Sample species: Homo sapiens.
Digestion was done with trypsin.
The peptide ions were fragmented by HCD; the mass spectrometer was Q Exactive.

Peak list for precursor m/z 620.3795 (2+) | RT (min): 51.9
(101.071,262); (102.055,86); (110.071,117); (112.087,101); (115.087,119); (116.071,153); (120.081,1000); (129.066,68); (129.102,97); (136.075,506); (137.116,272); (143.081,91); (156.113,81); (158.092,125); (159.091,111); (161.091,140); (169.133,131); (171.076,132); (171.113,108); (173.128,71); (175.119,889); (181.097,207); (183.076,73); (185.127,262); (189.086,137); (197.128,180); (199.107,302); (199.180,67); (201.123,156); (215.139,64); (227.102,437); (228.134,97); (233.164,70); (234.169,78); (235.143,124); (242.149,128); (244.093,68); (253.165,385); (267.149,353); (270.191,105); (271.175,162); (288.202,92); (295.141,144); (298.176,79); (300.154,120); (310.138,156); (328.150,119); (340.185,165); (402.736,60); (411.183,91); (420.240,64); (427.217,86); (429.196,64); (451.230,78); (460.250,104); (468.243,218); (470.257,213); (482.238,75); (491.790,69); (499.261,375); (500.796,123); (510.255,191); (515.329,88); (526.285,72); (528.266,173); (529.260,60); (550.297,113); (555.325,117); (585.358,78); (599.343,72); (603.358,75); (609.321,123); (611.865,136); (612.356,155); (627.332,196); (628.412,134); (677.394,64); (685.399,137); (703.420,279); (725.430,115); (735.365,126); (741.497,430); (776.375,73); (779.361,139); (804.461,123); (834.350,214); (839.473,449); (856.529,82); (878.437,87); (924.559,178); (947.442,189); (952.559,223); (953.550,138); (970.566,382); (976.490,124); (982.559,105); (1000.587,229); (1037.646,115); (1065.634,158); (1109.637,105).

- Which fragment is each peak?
  imm. R-NH3 112.087
y1-NH3 158.092
y1 175.119
b2-NH3 253.165
b2 270.191
y2-NH3 271.175
y2 288.202
b7²⁺ 420.240
b4-NH3 482.238
b4 499.261
y4 515.329
y9-NH3²⁺ 555.325
p-NH3²⁺ 611.865
y5 628.412
b6 725.430
y6 741.497
b7 839.473
y7 856.529
a8 924.559
b8 952.559
y8-NH3 953.550
y8 970.566
a9 1037.646
b9 1065.634
y9-NH3 1109.637

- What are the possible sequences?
  LRNDLLNIIR 99%

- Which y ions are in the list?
  y1, y2, y4, y5, y6, y7 and y8.

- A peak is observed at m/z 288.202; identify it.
  You are looking at y2 at m/z 288.202, which corresponds to the last 2 residues (IR), charge 1+.

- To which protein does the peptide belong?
  Telomeric repeat-binding factor 2 (TERF2, Q15554), residues 233 to 242.